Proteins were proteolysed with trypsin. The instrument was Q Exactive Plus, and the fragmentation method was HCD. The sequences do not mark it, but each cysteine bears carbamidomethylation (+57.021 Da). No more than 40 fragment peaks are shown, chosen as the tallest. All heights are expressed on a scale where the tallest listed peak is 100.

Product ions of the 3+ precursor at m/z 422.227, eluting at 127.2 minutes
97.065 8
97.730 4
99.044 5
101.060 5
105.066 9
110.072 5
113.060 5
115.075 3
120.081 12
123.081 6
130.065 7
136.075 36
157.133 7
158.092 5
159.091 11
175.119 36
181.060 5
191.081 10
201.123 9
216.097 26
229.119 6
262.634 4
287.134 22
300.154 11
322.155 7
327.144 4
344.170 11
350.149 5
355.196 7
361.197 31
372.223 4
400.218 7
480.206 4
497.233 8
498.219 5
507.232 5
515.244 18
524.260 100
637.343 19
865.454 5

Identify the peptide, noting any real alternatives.
SQAIDLLYWR - 0.99

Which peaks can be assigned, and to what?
[(136.075, "imm(Y)"), (158.092, "y1-17"), (159.091, "imm(W)"), (175.119, "y1"), (201.123, "int. ID-28"), (216.097, "b2"), (229.119, "int. ID"), (262.634, "y3(2+)"), (287.134, "b3"), (300.154, "int. AID"), (322.155, "int. YW-28"), (344.170, "y2-17"), (350.149, "int. YW"), (361.197, "y2"), (372.223, "a4"), (400.218, "b4"), (497.233, "b5-18"), (498.219, "b5-17"), (507.232, "y3-17"), (515.244, "b5"), (524.260, "y3"), (637.343, "y4"), (865.454, "y6")]

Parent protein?
Reticulon (Rtn1, A3QM89), residues 64 to 73.

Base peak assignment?
For m/z 524.260, the assignment is y3: the last 3 residues (YWR), charge 1+.

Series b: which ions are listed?
b2, b3, b4 and b5.

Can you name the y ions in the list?
y1, y2, y3, y4 and y6.